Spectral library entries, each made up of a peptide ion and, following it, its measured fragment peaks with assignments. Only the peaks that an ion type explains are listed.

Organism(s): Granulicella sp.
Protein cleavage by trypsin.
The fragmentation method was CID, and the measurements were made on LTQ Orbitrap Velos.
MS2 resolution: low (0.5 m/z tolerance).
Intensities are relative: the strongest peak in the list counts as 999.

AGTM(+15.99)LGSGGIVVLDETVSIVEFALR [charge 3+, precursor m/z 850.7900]
288.11	114	y2
359.23	121	y3
490.15	81	b5
506.31	287	y4
635.35	369	y5
734.44	659	y6
735.33	143	y6 isotope
750.43	314	b16-18^2+
759.39	242	b16^2+
800.00	999	b17-18^2+
808.84	138	b17^2+
861.47	224	b10
900.15	598	b19-18^2+
934.57	956	y8
935.67	257	y8 isotope
1023.19	370	b21^2+
1033.61	88	y9
1059.62	199	b12
1096.72	406	b22^2+
1123.28	135	b23-18^2+
1131.93	586	b23^2+
1172.68	110	b13
1189.01	334	b24^2+
1616.91	75	b17
Estimated probability: 99%

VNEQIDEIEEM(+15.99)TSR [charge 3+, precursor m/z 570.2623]
262.14	189	y2
320.29	208	y5^2+
343.40	186	b3
363.26	276	y3
441.43	699	y7^2+
471.36	542	b4 or b8^2+
510.19	532	y4
536.00	226	b9^2+
584.31	609	b5
585.37	147	b5 isotope
620.17	322	y10^2+
639.38	986	y5
640.38	150	y5 isotope
699.25	266	b6
748.45	176	y12^2+
759.04	230	b13-18^2+
768.36	956	y6
769.43	201	y6 isotope
828.54	999	b7
941.43	421	b8
942.53	227	b8 isotope
Estimated probability: 99%